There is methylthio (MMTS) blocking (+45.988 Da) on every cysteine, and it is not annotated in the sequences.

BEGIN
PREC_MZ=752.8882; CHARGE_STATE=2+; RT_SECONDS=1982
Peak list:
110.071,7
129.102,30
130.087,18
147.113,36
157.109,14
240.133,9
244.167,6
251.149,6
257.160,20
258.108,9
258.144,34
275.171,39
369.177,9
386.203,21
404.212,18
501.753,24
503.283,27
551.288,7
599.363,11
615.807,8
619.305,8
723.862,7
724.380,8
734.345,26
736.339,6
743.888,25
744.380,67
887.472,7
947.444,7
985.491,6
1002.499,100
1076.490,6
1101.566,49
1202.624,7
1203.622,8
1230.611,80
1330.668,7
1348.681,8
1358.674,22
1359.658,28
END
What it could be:
* RPVFVSSNDVEQK: highly likely
Modifications: none
Elemental formula: C65H105N19O22
Calculated mass: 1503.7682 Da
Precursor mass error: -4.2 ppm
Explained intensity: 80%
Cleavages seen: 7 of 12
Measured neutral mass: 1503.762 Da
Peak identities: [(147.113, "y(1)"), (275.171, "y(2)"), (404.212, "y(3)"), (503.283, "y(4)"), (1348.681, "y(12)"), (599.363, "b(5)"), (887.472, "b(8)"), (1002.499, "b(9)"), (501.753, "b(9)(2+)"), (1101.566, "b(10)"), (551.288, "b(10)(2+)"), (1230.611, "b(11)"), (615.807, "b(11)(2+)"), (1358.674, "b(12)"), (129.102, "y(1)-H2O"), (130.087, "y(1)-NH3"), (257.160, "y(2)-H2O"), (258.144, "y(2)-NH3"), (386.203, "y(3)-H2O"), (1330.668, "y(12)-H2O"), (743.888, "prec-H2O(2+)"), (744.380, "prec-NH3(2+)"), (258.108, "int. EQ")]

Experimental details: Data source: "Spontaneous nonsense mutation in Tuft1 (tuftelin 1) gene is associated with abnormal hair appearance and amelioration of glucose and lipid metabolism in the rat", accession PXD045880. Derived from Rattus norvegicus. Recorded for this sample: strain: BXH6 recombinant inbred; material: liver; genotype: Tuft1 nonsense mutant. The proteins had been digested by trypsin. MS/MS on Orbitrap Exploris 480, fragmentation by HCD.